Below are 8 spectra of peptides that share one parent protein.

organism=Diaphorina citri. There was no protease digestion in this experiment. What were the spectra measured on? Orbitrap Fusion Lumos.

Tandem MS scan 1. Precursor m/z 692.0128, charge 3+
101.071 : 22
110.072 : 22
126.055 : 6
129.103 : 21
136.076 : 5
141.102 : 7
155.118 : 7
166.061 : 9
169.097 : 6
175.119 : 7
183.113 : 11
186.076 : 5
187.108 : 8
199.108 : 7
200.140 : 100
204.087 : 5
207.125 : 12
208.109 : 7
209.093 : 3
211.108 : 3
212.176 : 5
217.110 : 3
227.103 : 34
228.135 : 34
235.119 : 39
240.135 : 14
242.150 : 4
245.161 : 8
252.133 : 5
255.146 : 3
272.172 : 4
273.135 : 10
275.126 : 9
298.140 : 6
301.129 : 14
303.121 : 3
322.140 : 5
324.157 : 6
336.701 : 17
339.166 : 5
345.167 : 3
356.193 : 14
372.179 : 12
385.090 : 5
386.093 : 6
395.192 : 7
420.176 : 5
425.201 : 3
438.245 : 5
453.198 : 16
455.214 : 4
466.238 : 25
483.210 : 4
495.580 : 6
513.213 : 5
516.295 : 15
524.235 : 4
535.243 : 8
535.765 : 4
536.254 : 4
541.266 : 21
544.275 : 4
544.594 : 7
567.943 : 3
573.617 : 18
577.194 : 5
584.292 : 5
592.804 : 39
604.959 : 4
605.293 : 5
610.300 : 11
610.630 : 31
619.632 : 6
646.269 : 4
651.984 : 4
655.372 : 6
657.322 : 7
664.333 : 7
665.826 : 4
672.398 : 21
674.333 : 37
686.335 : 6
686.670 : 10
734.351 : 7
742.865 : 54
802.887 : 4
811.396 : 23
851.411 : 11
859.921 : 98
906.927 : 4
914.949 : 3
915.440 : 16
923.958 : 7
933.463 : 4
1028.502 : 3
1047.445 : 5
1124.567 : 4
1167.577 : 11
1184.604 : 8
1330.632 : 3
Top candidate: NIQPHHYPHYDRPFPR
Chance of being right: 0.99
Peak annotations:
a2: 200.140
y13^2: 859.921
y11^2: 742.865
y9^2: 592.804
internal-PH: 235.119
y10^2: 674.333
b2: 228.135
y12^2: 811.396
immonium H: 110.072
immonium Q: 101.071
y5: 672.398
y13^3: 573.617
y5^2: 336.701
y14-NH3^2: 915.440
y4: 516.295
internal-HY: 301.129
b3: 356.193
internal-PHH: 372.179
internal-PH-CO: 207.125
y13-NH3^2: 851.411
y9-NH3: 1167.577
internal-HY-CO: 273.135
precursor-NH3^3 13C: 686.670
internal-HH: 275.126
internal-PHHY: 535.243
y9: 1184.604
y11-NH3^2: 734.351
y14^2: 923.958
y1: 175.119
y5-NH3: 655.372
precursor-NH3^3: 686.335
y9-NH3^2: 584.292
b3-NH3: 339.166
immonium Y: 136.076
internal-PHYD: 513.213
internal-IQ: 242.150
y10-NH3^2: 665.826
y12-NH3^2: 802.887
y8-NH3^2: 535.765
y2: 272.172
y8^2: 544.275
y7-NH3: 933.463
y14-H2O^2: 914.949
y2-NH3: 255.146
b2-NH3: 211.108
y10-NH3: 1330.632

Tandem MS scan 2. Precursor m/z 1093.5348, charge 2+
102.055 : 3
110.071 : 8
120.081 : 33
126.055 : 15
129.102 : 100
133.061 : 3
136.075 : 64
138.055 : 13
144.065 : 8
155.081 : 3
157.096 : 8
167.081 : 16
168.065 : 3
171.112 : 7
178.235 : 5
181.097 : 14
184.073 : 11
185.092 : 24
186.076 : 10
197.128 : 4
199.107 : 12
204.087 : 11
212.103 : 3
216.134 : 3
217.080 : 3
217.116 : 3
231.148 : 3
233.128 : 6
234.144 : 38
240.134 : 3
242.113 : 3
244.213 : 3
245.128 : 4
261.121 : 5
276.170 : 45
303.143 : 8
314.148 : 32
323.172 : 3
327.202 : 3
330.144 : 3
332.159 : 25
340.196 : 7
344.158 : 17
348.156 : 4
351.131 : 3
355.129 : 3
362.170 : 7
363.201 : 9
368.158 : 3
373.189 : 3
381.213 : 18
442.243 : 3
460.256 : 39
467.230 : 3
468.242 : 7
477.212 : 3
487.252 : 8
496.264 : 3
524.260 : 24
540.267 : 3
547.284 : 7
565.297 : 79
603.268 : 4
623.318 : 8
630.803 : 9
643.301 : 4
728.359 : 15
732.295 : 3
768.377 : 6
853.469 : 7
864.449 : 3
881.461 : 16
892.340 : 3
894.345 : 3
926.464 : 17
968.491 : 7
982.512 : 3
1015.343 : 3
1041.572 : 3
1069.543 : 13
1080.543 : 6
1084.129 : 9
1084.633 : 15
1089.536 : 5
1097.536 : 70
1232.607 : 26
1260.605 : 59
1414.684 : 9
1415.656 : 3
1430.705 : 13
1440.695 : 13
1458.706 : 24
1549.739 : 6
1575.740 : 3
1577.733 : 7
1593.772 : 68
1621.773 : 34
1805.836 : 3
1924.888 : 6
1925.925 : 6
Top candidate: GFYRPFISEYPTYPSFKS
Chance of being right: 0.99
Peak annotations:
y5: 565.297
b9: 1097.536
a13: 1593.772
immonium Y: 136.075
b10: 1260.605
internal-FK: 276.170
internal-PSFK: 460.256
y2: 234.144
b13: 1621.773
immonium F: 120.081
internal-PSF-H2O: 314.148
a10: 1232.607
internal-PSF: 332.159
b12: 1458.706
internal-PS: 185.092
b4: 524.260
y3: 381.213
y8: 926.464
internal-YPT-H2O: 344.158
b7: 881.461
internal-PS-H2O: 167.081
y6: 728.359
internal-PT-H2O: 181.097
a9: 1069.543
a12: 1430.705
b12-H2O: 1440.695
internal-PT: 199.107
y3-H2O: 363.201
b10^2: 630.803
internal-PS-CO: 157.096
y4: 468.242
internal-YPT: 362.170
internal-PT-CO: 171.112
y5-H2O: 547.284
b8: 968.491
a7: 853.469
b6: 768.377
internal-YP-CO: 233.128
y9: 1089.536
internal-YP: 261.121
internal-PF: 245.128
internal-YPS: 348.156
internal-YPS-H2O: 330.144
b9-H2O^2: 540.267
immonium E: 102.055
b15: 1805.836
b3: 368.158
internal-SE: 217.080
y2-H2O: 216.134
y2-NH3: 217.116
b7-NH3: 864.449
a4: 496.264

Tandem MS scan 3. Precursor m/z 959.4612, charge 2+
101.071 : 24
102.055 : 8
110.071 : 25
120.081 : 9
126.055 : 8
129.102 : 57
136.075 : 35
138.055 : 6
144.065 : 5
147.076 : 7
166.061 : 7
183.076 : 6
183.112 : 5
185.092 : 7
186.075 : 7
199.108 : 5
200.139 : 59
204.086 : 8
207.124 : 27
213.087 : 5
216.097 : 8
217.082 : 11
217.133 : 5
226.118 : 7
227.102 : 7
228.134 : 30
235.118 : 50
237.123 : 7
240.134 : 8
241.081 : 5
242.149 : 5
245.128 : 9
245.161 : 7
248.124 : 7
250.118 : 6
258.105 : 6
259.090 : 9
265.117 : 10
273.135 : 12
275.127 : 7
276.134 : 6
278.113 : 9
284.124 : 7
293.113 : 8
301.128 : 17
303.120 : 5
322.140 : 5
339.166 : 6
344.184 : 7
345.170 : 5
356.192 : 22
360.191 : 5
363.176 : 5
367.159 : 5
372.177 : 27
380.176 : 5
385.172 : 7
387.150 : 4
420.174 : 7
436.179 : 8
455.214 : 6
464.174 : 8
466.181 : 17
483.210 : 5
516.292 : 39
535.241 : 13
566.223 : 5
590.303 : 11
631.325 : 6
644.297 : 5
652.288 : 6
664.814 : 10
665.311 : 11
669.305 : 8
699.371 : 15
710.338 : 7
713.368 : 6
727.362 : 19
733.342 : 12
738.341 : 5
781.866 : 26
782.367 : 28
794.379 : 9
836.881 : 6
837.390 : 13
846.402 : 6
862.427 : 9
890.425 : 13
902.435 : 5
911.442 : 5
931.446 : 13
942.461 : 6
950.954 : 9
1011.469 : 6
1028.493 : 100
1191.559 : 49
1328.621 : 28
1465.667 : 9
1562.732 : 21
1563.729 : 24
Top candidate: NIQPHHYPHYDRPFP
Chance of being right: 0.99
Peak annotations:
y8: 1028.493
a2: 200.139
internal-PH: 235.118
y9: 1191.559
y4: 516.292
immonium Y: 136.075
b2: 228.134
y10: 1328.621
y12^2 13C: 782.367
internal-PHH: 372.177
internal-PH-CO: 207.124
y12^2: 781.866
immonium H: 110.071
y12 13C: 1563.729
immonium Q: 101.071
b3: 356.192
y12: 1562.732
b6: 727.362
internal-HY: 301.128
a6: 699.371
y13-NH3^2: 837.390
b7: 890.425
y7: 931.446
internal-PHHY: 535.241
internal-HY-CO: 273.135
y11^2: 733.342
b5: 590.303
y10^2 13C: 665.311
y10^2: 664.814
y11: 1465.667
immonium F: 120.081
a7: 862.427
precursor-NH3^2: 950.954
y6: 794.379
y2-H2O: 245.128
internal-PHYDR: 669.305
internal-HH: 275.127
b6-NH3: 710.338
internal-QP: 226.118
y5: 631.325
b3-NH3: 339.166
y13-H2O^2: 836.881
y8-NH3: 1011.469
b10^2: 644.297
internal-QPH: 363.176
y14^2: 902.435
y3: 360.191
internal-IQ: 242.149

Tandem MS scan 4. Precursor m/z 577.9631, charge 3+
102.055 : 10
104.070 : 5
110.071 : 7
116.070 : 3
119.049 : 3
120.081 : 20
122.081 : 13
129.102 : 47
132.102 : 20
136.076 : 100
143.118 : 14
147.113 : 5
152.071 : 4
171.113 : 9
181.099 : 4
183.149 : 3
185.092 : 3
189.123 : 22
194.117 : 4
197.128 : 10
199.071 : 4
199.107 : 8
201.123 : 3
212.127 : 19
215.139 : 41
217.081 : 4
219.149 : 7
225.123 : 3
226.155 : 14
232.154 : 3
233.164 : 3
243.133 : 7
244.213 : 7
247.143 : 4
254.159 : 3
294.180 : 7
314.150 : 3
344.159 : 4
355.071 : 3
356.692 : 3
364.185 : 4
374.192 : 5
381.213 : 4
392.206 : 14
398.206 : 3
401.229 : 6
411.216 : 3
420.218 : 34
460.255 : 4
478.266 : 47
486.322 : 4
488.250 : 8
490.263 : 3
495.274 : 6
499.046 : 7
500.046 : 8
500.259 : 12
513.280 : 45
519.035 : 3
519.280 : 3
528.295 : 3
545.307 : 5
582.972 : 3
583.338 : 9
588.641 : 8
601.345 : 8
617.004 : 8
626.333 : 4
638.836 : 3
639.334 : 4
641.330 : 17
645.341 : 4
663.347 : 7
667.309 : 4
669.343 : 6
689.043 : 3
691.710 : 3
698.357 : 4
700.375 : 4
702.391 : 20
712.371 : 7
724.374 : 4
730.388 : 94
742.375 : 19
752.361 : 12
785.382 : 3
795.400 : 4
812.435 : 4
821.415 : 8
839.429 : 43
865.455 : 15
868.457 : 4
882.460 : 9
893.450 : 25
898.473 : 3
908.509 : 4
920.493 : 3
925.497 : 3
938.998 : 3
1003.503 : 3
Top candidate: RPFISEYPTYPSFK
Chance of being right: 0.99
Peak annotations:
immonium Y: 136.076
b6: 730.388
y4: 478.266
y1-H2O: 129.102
y7: 839.429
y7^2: 420.218
b7: 893.450
a6: 702.391
immonium F: 120.081
y6: 742.375
y5: 641.330
a7: 865.455
immonium E: 102.055
internal-PT-CO: 171.113
b5-H2O: 583.338
internal-PT: 199.107
b5: 601.345
y7-H2O: 821.415
b6-H2O: 712.371
y2: 294.180
b3: 401.229
y1: 147.113
internal-SE-H2O: 199.071
y4-H2O: 460.255
y3-NH3: 364.185
internal-SE: 217.081
y3: 381.213
internal-PT-H2O: 181.099
internal-PS: 185.092
y7-H2O^2: 411.216
internal-IS: 201.123
b2: 254.159
b6-H2O^2: 356.692

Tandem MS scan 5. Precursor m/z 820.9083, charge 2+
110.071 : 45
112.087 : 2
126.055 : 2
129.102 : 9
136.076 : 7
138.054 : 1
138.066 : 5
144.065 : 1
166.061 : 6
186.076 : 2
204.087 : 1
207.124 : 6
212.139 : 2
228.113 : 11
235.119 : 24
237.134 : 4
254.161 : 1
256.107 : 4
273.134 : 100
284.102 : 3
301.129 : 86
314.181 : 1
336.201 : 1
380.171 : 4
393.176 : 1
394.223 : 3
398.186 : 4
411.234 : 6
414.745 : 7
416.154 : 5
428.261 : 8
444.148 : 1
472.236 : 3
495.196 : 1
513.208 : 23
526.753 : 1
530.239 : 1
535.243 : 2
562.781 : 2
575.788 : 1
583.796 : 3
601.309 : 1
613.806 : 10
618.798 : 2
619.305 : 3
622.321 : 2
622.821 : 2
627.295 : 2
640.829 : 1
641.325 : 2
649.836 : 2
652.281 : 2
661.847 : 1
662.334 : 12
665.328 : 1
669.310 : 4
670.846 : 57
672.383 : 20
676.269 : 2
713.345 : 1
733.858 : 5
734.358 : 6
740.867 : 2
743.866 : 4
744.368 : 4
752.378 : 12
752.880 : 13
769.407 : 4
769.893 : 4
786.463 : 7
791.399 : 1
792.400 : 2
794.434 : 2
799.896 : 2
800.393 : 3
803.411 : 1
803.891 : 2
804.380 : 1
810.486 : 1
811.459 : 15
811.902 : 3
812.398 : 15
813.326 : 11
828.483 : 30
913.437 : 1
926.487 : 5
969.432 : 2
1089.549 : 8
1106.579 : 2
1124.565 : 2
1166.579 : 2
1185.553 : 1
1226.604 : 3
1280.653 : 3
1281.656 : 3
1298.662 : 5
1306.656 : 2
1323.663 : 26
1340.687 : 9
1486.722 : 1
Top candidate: HYPHYDRPFPRVG
Chance of being right: 0.99
Peak annotations:
a2: 273.134
b2: 301.129
y11^2: 670.846
immonium H: 110.071
y7: 828.483
y11-NH3: 1323.663
internal-PH: 235.119
internal-PHYD: 513.208
y6: 672.383
y7-NH3: 811.459
precursor-NH3^2: 812.398
y12^2 13C: 752.880
y11-NH3^2: 662.334
y12^2: 752.378
b6: 813.326
y10-NH3^2: 613.806
y11: 1340.687
y9-NH3: 1089.549
y4: 428.261
y7^2: 414.745
immonium Y: 136.076
internal-PH-CO: 207.124
b11^2 13C: 734.358
y4-NH3: 411.234
b11^2: 733.858
internal-HYD: 416.154
y8-NH3: 926.487
b3: 398.186
y12-NH3^2 13C: 744.368
internal-PHYDR: 669.310
y12-NH3^2: 743.866
b3-H2O: 380.171
y10-NH3: 1226.604
precursor-H2O^2: 811.902
b7: 969.432
y10^2 13C: 622.821
b4: 535.243
immonium R-NH3: 112.087
y9: 1106.579
y10^2: 622.321
y3-NH3: 314.181
internal-RP: 254.161
y12-NH3: 1486.722
y11-H2O^2: 661.847

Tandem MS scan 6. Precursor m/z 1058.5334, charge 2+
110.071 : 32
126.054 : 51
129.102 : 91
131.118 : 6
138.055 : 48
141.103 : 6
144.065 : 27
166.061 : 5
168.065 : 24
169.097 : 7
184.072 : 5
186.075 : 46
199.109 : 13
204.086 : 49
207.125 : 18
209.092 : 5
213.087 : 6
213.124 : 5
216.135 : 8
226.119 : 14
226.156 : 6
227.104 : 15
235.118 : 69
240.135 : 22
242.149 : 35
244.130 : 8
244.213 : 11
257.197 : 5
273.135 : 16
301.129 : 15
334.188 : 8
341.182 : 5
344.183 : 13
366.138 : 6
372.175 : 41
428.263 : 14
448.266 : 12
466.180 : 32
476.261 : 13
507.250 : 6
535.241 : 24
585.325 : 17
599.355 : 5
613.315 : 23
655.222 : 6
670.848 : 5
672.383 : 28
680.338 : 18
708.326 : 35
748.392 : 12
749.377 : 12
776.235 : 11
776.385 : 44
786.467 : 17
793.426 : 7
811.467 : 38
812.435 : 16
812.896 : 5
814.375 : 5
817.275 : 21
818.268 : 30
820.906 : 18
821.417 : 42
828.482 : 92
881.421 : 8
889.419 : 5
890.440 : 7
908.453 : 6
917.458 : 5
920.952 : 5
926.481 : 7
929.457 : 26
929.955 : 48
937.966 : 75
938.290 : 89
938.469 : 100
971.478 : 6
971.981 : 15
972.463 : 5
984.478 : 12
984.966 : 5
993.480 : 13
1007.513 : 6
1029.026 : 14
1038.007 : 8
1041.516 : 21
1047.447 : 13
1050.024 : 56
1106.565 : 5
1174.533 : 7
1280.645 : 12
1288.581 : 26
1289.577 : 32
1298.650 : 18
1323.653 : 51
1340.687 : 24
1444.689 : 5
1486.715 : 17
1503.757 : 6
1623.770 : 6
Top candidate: IQPHHYPHYDRPFPRVG
Chance of being right: 0.99
Peak annotations:
y15^2 13C: 938.469
y7: 828.482
y15^2: 937.966
precursor-NH3^2: 1050.024
y11-NH3: 1323.653
y15-NH3^2 13C: 929.955
b6: 776.385
internal-PHH: 372.175
y7-NH3: 811.467
b2: 242.149
b10 13C: 1289.577
immonium H: 110.071
y6: 672.383
b10: 1288.581
y15-NH3^2: 929.457
internal-PHHY: 535.241
y11: 1340.687
b5: 613.315
y13^2: 820.906
y12-NH3: 1486.715
a5: 585.325
y4: 428.263
b8-NH3: 993.480
b4: 476.261
a4: 448.266
a6: 748.392
y8-NH3: 926.481
y12: 1503.757
y13-NH3: 1623.770
b15^2: 971.478
y14^2: 889.419
b11: 1444.689
y9: 1106.565
y11^2: 670.848

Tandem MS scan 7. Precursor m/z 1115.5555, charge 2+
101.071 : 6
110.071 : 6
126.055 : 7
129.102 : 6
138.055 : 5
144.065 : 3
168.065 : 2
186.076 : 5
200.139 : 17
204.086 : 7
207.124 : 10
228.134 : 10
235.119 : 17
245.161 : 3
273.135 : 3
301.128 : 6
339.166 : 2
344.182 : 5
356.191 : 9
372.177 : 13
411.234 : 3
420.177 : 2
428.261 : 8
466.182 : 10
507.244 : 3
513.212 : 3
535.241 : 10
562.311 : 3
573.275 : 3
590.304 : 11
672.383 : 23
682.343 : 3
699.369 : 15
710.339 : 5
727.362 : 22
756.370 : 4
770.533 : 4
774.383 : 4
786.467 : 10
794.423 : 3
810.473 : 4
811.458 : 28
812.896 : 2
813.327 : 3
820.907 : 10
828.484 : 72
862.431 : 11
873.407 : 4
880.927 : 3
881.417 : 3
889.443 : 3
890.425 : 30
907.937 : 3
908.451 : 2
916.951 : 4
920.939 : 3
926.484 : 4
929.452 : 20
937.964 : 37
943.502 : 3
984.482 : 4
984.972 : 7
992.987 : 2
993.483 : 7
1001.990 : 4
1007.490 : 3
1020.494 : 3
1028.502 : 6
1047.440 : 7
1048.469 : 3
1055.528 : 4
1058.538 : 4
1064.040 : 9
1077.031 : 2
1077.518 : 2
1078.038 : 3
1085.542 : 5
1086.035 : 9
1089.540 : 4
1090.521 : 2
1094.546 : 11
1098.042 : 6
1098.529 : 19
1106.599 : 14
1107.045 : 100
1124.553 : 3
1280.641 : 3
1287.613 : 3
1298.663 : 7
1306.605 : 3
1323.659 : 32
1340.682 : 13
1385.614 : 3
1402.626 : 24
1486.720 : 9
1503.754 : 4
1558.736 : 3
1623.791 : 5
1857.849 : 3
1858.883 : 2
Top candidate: NIQPHHYPHYDRPFPRVG
Chance of being right: 0.99
Peak annotations:
precursor-NH3^2: 1107.045
y7: 828.484
y15^2: 937.964
y11-NH3: 1323.659
b7: 890.425
y7-NH3: 811.458
b11: 1402.626
y6: 672.383
b6: 727.362
y15-NH3^2: 929.452
internal-PH: 235.119
a2: 200.139
a6: 699.369
y11: 1340.682
internal-PHH: 372.177
a7: 862.431
b5: 590.304
internal-PH-CO: 207.124
y13^2: 820.907
b2: 228.134
internal-PHHY: 535.241
y12-NH3: 1486.720
b3: 356.191
y4: 428.261
y16-NH3^2: 993.483
immonium Q: 101.071
internal-HY: 301.128
b16^2: 1028.502
immonium H: 110.071
y13-NH3: 1623.791
b6-NH3: 710.339
y17^2: 1058.538
y8-NH3: 926.484
b7-NH3: 873.407
y16^2: 1001.990
y9-NH3: 1089.540
y12: 1503.754
y4-NH3: 411.234
internal-HY-CO: 273.135
y14-NH3^2: 880.927
y14^2: 889.443
a5: 562.311
b11-NH3: 1385.614
internal-PHYD: 513.212
b5-NH3: 573.275
b12: 1558.736
b10: 1287.613
b17^2: 1078.038
y8: 943.502
y16-H2O^2: 992.987
b3-NH3: 339.166

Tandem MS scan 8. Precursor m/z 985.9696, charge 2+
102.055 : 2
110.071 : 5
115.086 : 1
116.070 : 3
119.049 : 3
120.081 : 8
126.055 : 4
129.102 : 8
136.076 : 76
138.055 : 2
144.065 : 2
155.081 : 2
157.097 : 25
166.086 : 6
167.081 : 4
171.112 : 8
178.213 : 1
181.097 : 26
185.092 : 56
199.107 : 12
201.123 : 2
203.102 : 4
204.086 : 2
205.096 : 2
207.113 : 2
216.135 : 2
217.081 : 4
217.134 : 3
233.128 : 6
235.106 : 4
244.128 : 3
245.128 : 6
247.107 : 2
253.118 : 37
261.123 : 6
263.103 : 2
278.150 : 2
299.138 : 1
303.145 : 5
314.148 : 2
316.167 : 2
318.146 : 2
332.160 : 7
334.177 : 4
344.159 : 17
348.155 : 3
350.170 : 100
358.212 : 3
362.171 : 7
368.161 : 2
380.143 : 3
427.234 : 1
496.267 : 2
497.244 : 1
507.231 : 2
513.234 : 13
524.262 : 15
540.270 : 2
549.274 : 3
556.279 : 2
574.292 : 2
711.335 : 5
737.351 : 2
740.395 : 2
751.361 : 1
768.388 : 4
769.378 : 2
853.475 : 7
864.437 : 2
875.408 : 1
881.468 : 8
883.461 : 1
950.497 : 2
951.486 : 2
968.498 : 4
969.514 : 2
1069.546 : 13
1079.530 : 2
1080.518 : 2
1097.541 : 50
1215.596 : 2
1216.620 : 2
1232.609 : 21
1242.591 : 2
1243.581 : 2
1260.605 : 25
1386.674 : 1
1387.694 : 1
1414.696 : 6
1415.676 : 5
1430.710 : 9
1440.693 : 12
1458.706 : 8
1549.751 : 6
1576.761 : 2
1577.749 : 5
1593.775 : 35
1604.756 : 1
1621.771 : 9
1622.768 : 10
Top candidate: GFYRPFISEYPTYPSF
Chance of being right: 0.99
Peak annotations:
y3: 350.170
immonium Y: 136.076
internal-PS: 185.092
b9: 1097.541
y2: 253.118
a13: 1593.775
internal-PT-H2O: 181.097
b10: 1260.605
internal-PS-CO: 157.097
a10: 1232.609
internal-YPT-H2O: 344.159
b4: 524.262
a9: 1069.546
y4: 513.234
b12-H2O: 1440.693
internal-PT: 199.107
b13 13C: 1622.768
a12: 1430.710
b13: 1621.771
b7: 881.468
internal-PT-CO: 171.112
immonium F: 120.081
b12: 1458.706
internal-YPT: 362.171
a7: 853.475
y3-H2O: 332.160
internal-PF: 245.128
internal-YP: 261.123
y1: 166.086
internal-YP-CO: 233.128
y6: 711.335
internal-PS-H2O: 167.081
b8: 968.498
b6: 768.388
internal-SE: 217.081
y2-H2O: 235.106
internal-PF-CO: 217.134
internal-YPS: 348.155
b9^2: 549.274
internal-SEY: 380.143
internal-PFI: 358.212
b8-H2O: 950.497
b9-NH3: 1080.518
immonium E: 102.055
b10-NH3: 1243.581
b7-NH3: 864.437
internal-IS: 201.123
internal-PFISEY: 737.351
b4-NH3: 507.231
b9-H2O: 1079.530
a4: 496.267
b9-H2O^2: 540.270
b2: 205.096
b10-H2O: 1242.591
b3: 368.161
y14-NH3^2: 875.408
b6-NH3: 751.361

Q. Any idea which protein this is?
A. Uncharacterized protein LOC103524647 isoform X1 (LOC103524647, A0A1S3DUM4).

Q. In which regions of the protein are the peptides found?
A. GFYRPFISEYPTYPSF (70-85), GFYRPFISEYPTYPSFKS (70-87), RPFISEYPTYPSFK (73-86), NIQPHHYPHYDRPFP (120-134), NIQPHHYPHYDRPFPR (120-135), NIQPHHYPHYDRPFPRVG (120-137), IQPHHYPHYDRPFPRVG (121-137), HYPHYDRPFPRVG (125-137).

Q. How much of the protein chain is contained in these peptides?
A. They cover 36 of 241 residues (15%).